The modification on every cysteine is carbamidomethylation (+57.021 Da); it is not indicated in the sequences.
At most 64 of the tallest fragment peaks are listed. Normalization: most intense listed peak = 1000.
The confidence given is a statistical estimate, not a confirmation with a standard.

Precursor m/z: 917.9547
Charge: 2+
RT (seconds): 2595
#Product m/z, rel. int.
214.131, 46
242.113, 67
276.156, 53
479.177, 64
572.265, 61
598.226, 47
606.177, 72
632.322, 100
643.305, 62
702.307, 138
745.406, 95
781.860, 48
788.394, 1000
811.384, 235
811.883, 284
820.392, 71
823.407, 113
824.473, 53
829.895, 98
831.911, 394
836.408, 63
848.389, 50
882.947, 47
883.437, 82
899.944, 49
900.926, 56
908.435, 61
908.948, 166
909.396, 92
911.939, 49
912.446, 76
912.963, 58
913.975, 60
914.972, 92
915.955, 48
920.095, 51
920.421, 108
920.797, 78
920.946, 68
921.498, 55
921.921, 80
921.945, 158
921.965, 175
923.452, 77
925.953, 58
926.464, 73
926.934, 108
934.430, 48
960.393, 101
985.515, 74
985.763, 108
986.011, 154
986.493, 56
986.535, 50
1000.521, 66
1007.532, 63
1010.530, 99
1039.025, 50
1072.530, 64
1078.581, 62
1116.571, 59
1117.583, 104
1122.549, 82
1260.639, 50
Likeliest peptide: ATSPTNFEEIINEIEK [99%]
Modifications: none | Formula: C80H127N19O30 | Mass error: -2.6 ppm | Bond coverage: 7 of 15
Annotation: 276.156 [y2]; 632.322 [y5]; 745.406 [y6]; 1116.571 [y9]; 788.394 [y13^2]; 831.911 [y14^2]; 572.265 [b6]; 242.113 [b3-18]; 702.307 [b7-17]; 960.393 [b9-17]; 908.948 [precursor-18^2]

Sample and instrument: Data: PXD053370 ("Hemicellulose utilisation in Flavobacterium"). Taxonomy: Flavobacterium sp. F52. Sample details: strain: DSM2064 (UW101); material: whole cells; medium: minimal A medium with xyloglucan. Cleaved with trypsin. MS instrument: Orbitrap Fusion.